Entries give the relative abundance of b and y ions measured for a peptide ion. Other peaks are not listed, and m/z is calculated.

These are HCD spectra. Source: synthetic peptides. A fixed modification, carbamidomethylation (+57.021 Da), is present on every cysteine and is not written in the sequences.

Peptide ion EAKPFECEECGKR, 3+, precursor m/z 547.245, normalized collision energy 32
- m/z:175.119 | relInt:0.14 | label:y1
- m/z:180.621 | relInt:0.01 | label:y3++
- m/z:201.087 | relInt:0.02 | label:b2
- m/z:260.637 | relInt:0.08 | label:y4++
- m/z:303.214 | relInt:0.02 | label:y2
- m/z:325.158 | relInt:0.03 | label:y5++
- m/z:329.182 | relInt:0.01 | label:b3
- m/z:360.235 | relInt:0.14 | label:y3
- m/z:389.679 | relInt:0.02 | label:y6++
- m/z:426.235 | relInt:0.01 | label:b4
- m/z:431.692 | relInt:0.01 | label:b7++
- m/z:469.695 | relInt:0.11 | label:y7++
- m/z:520.266 | relInt:0.29 | label:y4
- m/z:534.216 | relInt:0.10 | label:y8++
- m/z:573.303 | relInt:0.01 | label:b5
- m/z:607.750 | relInt:0.15 | label:y9++
- m/z:649.309 | relInt:0.26 | label:y5
- m/z:656.276 | relInt:1.00 | label:y10++
- m/z:702.346 | relInt:0.03 | label:b6
- m/z:720.324 | relInt:0.10 | label:y11++
- m/z:733.308 | relInt:0.01 | label:b12++
- m/z:755.842 | relInt:0.02 | label:y12++
- m/z:778.351 | relInt:0.14 | label:y6
- m/z:862.376 | relInt:0.01 | label:b7
- m/z:938.382 | relInt:0.14 | label:y7
- m/z:991.419 | relInt:0.01 | label:b8
- m/z:1067.424 | relInt:0.11 | label:y8
- m/z:1120.462 | relInt:0.01 | label:b9
- m/z:1214.493 | relInt:0.05 | label:y9
- m/z:1311.546 | relInt:0.01 | label:y10

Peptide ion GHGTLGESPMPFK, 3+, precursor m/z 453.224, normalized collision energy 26
- m/z:147.113 | relInt:0.15 | label:y1
- m/z:195.088 | relInt:0.11 | label:b2
- m/z:196.121 | relInt:0.01 | label:y3++
- m/z:252.109 | relInt:0.03 | label:b3
- m/z:262.135 | relInt:0.01 | label:b6++
- m/z:294.181 | relInt:0.08 | label:y2
- m/z:310.167 | relInt:0.66 | label:y5++
- m/z:326.656 | relInt:0.06 | label:b7++
- m/z:353.157 | relInt:0.12 | label:b4
- m/z:353.683 | relInt:0.21 | label:y6++
- m/z:370.172 | relInt:0.11 | label:b8++
- m/z:391.234 | relInt:0.95 | label:y3
- m/z:418.698 | relInt:0.05 | label:b9++
- m/z:466.241 | relInt:0.20 | label:b5
- m/z:522.274 | relInt:0.23 | label:y4
- m/z:523.262 | relInt:0.40 | label:b6
- m/z:619.327 | relInt:1.00 | label:y5
- m/z:652.305 | relInt:0.61 | label:b7
- m/z:706.359 | relInt:0.37 | label:y6
- m/z:739.337 | relInt:0.22 | label:b8
- m/z:835.402 | relInt:0.03 | label:y7
- m/z:836.390 | relInt:0.02 | label:b9
- m/z:892.423 | relInt:0.04 | label:y8
- m/z:967.430 | relInt:0.01 | label:b10

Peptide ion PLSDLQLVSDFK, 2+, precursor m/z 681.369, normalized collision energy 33
- m/z:147.113 | relInt:0.50 | label:y1
- m/z:211.144 | relInt:1.00 | label:b2
- m/z:294.181 | relInt:0.73 | label:y2
- m/z:298.176 | relInt:0.24 | label:b3
- m/z:409.208 | relInt:0.17 | label:y3
- m/z:413.203 | relInt:0.48 | label:b4
- m/z:496.240 | relInt:0.60 | label:y4
- m/z:526.287 | relInt:0.14 | label:b5
- m/z:595.309 | relInt:0.39 | label:y5
- m/z:654.346 | relInt:0.21 | label:b6
- m/z:708.393 | relInt:0.40 | label:y6
- m/z:767.430 | relInt:0.18 | label:b7
- m/z:836.451 | relInt:0.30 | label:y7
- m/z:949.535 | relInt:0.22 | label:y8
- m/z:1064.562 | relInt:0.19 | label:y9
- m/z:1068.557 | relInt:0.08 | label:b10
- m/z:1151.594 | relInt:0.96 | label:y10
- m/z:1264.678 | relInt:0.29 | label:y11

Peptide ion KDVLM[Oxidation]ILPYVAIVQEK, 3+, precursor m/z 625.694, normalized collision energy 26
- m/z:147.113 | relInt:0.02 | label:y1
- m/z:276.155 | relInt:0.04 | label:y2
- m/z:302.162 | relInt:0.12 | label:b5++
- m/z:344.205 | relInt:0.02 | label:y6++
- m/z:358.704 | relInt:0.06 | label:b6++
- m/z:393.740 | relInt:0.02 | label:y7++
- m/z:404.214 | relInt:0.11 | label:y3
- m/z:415.246 | relInt:0.12 | label:b7++
- m/z:456.282 | relInt:0.04 | label:b4
- m/z:463.773 | relInt:0.16 | label:b8++
- m/z:503.282 | relInt:0.31 | label:y4
- m/z:523.798 | relInt:0.43 | label:y9++
- m/z:545.304 | relInt:0.06 | label:b9++
- m/z:580.340 | relInt:0.02 | label:y10++
- m/z:594.839 | relInt:0.08 | label:b10++
- m/z:603.317 | relInt:0.34 | label:b5
- m/z:616.366 | relInt:0.31 | label:y5
- m/z:630.357 | relInt:0.05 | label:b11++
- m/z:687.404 | relInt:0.75 | label:y6
- m/z:716.401 | relInt:0.94 | label:b6
- m/z:786.472 | relInt:0.32 | label:y7
- m/z:829.485 | relInt:0.57 | label:b7
- m/z:949.535 | relInt:0.13 | label:y8
- m/z:1046.588 | relInt:1.00 | label:y9
- m/z:1089.601 | relInt:0.38 | label:b9
- m/z:1188.670 | relInt:0.04 | label:b10
- m/z:1259.707 | relInt:0.06 | label:b11

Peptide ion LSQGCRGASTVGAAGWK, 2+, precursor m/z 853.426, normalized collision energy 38
- m/z:147.113 | relInt:1.00 | label:y1
- m/z:201.123 | relInt:0.09 | label:b2
- m/z:329.182 | relInt:0.03 | label:b3
- m/z:333.192 | relInt:0.76 | label:y2
- m/z:390.214 | relInt:0.92 | label:y3
- m/z:459.217 | relInt:0.02 | label:b9++
- m/z:461.251 | relInt:0.61 | label:y4
- m/z:509.740 | relInt:0.08 | label:b10++
- m/z:532.288 | relInt:0.15 | label:y5
- m/z:587.785 | relInt:0.12 | label:b12++
- m/z:589.309 | relInt:0.47 | label:y6
- m/z:688.378 | relInt:0.10 | label:y7
- m/z:702.335 | relInt:0.20 | label:b6
- m/z:753.368 | relInt:0.07 | label:y15++
- m/z:759.357 | relInt:0.03 | label:b7
- m/z:780.373 | relInt:0.03 | label:b16++
- m/z:796.884 | relInt:0.09 | label:y16++
- m/z:830.394 | relInt:0.14 | label:b8
- m/z:876.457 | relInt:0.03 | label:y9
- m/z:917.426 | relInt:0.13 | label:b9
- m/z:947.495 | relInt:0.03 | label:y10
- m/z:1004.516 | relInt:0.12 | label:y11
- m/z:1018.473 | relInt:0.29 | label:b10
- m/z:1117.542 | relInt:0.25 | label:b11
- m/z:1174.563 | relInt:0.34 | label:b12
- m/z:1245.600 | relInt:0.33 | label:b13
- m/z:1316.638 | relInt:0.24 | label:b14
- m/z:1373.659 | relInt:0.89 | label:b15
- m/z:1377.669 | relInt:0.03 | label:y14
- m/z:1559.738 | relInt:0.04 | label:b16